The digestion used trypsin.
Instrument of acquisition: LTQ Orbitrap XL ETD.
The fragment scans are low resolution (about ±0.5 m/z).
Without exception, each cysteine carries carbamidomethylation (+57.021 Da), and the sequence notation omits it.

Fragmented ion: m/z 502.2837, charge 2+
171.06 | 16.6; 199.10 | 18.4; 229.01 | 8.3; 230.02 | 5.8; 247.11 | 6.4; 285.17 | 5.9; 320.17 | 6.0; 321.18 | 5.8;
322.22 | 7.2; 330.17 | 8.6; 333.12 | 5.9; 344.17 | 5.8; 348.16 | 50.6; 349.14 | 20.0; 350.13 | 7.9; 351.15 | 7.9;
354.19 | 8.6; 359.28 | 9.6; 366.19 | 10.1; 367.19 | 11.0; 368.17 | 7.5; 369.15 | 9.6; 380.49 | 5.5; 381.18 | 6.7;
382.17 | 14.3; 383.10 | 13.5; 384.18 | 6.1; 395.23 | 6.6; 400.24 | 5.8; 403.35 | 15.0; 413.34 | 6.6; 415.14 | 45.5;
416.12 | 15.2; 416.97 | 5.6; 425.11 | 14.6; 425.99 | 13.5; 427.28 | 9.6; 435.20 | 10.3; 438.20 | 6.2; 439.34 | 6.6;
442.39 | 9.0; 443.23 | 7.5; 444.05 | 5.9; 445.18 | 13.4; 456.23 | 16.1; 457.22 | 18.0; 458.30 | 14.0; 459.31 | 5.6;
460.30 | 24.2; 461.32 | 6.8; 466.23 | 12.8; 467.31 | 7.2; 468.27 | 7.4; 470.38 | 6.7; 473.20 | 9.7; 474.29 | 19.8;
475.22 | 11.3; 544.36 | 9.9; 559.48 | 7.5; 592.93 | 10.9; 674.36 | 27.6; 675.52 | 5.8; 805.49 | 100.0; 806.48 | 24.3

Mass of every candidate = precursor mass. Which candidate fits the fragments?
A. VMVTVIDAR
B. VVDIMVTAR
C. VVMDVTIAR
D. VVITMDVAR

Answer: C
Series b and y, matched ions: 3 for A, 4 for B, 10 for C and 6 for D.

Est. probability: 0.99
Explained peaks: y7+ (805.49) | y6+ (674.36) | y7+ 13C (806.48) | y4+ (460.30) | b2+ (199.10) | a2+ (171.06) | y7++ (403.35) | b4+ (445.18) | b5+ (544.36) | y3+ (359.28) | b4-H2O+ (427.28) | b3+ (330.17) | y5+ (559.48) | y4+ 13C (461.32) | y6+ 13C (675.52)